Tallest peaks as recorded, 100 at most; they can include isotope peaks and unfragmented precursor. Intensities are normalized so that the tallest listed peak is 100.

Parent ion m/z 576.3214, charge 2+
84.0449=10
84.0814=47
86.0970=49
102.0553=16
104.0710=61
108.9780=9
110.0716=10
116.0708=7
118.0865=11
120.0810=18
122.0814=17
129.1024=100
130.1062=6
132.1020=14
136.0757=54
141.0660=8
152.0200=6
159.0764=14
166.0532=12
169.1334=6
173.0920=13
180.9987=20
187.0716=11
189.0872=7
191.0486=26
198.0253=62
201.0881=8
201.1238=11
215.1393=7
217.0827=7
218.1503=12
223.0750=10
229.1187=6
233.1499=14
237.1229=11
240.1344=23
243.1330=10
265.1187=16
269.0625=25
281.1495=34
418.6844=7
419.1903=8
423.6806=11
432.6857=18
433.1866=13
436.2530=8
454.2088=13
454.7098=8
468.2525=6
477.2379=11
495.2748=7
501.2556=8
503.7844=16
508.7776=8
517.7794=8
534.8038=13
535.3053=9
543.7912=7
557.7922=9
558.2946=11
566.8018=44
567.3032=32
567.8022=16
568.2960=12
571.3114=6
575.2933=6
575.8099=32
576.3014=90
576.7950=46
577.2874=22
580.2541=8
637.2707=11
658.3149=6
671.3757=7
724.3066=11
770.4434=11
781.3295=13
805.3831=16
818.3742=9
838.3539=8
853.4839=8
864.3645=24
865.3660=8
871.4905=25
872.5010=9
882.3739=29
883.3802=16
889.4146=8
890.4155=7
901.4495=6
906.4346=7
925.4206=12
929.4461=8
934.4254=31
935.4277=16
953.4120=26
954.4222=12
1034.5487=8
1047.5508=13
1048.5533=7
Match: KEKVGEVTYV
Estimated confidence: high
Also possible: none found
Formula: C52H86N12O17
Error: +4.2 ppm
Share of listed intensity explained: 17%
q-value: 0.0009
Protein: Heterogeneous nuclear ribonucleoprotein M (HNRNPM, P52272)
Neutral mass: 1150.628 Da
Order not shown by the fragments: K1-E6
Peak identities: 84.0449 = immonium E-H2O, 84.0814 = immonium K-NH3, 102.0553 = immonium E, 118.0865 = y1, 136.0757 = immonium Y, 240.1344 = b2-H2O, 281.1495 = y2, 436.2530 = b8^2+, 508.7776 = b9-H2O^2+, 517.7794 = b9^2+, 671.3757 = b6, 770.4434 = b7, 853.4839 = b8-H2O, 871.4905 = b8, 872.5010 = b8 isotope, 1034.5487 = b9

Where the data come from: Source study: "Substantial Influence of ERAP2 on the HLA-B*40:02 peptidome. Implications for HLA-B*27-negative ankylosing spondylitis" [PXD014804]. Species of origin: Homo sapiens. Sample details: strain: HMy2.C1R transfected with HLA-B*40:02; material: B lymphoblastoid cells; extract: HLA class I-bound peptides (W6/32 immunoaffinity, acid elution). No enzymatic digestion preceded the measurement of these peptides. How were the spectra acquired? On Q Exactive, using HCD.